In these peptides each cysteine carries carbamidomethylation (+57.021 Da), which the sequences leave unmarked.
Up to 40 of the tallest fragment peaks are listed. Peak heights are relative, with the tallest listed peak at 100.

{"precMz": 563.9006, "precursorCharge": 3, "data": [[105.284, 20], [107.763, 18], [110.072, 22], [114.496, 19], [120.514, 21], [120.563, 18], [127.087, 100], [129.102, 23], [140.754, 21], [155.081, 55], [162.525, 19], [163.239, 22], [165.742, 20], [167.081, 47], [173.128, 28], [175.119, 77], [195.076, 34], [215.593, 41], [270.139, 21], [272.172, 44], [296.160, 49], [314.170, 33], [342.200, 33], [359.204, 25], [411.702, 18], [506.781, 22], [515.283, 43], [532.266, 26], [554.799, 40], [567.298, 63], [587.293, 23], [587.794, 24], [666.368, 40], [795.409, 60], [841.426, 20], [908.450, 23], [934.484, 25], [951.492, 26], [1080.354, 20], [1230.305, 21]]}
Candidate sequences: no peptide assigned

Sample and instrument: The biological material was derived from Homo sapiens. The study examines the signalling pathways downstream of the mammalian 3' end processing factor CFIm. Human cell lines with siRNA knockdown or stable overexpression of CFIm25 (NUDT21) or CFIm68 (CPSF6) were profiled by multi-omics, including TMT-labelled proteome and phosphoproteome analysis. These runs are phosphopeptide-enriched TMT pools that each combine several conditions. Recorded for this sample: material: cultured cells (cell line). The mass spectrometer used for acquisition was Q Exactive HF.